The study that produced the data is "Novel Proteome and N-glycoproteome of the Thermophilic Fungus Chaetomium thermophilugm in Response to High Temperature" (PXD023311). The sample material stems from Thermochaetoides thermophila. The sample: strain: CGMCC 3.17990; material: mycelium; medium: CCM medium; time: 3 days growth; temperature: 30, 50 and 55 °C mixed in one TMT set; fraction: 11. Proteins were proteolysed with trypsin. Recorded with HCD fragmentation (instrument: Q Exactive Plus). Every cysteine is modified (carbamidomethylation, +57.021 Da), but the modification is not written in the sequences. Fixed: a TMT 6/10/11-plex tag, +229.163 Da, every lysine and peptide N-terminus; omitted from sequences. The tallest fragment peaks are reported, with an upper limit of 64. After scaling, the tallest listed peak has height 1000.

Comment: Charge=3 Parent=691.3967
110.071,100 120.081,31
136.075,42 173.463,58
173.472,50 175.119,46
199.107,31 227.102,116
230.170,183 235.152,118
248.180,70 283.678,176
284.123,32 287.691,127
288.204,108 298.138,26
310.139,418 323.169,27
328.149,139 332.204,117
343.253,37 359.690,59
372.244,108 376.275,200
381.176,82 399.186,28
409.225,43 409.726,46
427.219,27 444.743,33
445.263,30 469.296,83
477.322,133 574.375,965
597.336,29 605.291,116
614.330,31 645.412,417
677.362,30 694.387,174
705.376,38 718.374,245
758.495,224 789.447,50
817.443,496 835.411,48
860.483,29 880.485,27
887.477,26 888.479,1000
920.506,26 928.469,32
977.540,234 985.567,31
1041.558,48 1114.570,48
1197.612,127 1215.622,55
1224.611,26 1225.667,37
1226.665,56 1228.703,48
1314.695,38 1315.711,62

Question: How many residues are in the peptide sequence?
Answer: 15 residues.

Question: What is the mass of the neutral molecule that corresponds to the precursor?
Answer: The neutral mass is 2071.168 Da, from (m/z − 1.00728) × 3.

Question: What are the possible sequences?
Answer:
* TNCLVAPETVIAPTK 99%

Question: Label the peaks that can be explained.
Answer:
ion	m/z
y1	376.275
y2	477.322
y3	574.375
y3 2+	287.691
y4	645.412
y5	758.495
b2	445.263
b3	605.291
b4	718.374
b5	817.443
b6	888.479
b8	1114.570
b9	1215.622
b10	1314.695
b9-H2O	1197.612
a5	789.447
a6	860.483
int PT	199.107
int PE	227.102
int APE	298.138
int PET-H2O	310.139
int PET	328.149
int APET	399.186
int PETV	427.219
whole tag	230.170

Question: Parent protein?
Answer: Small ribosomal subunit protein uS10m (CTHT_0022500, G0S4E2, Chaetomium thermophilum), residues 546 to 560.

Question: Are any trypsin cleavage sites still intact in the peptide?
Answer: Count: 0.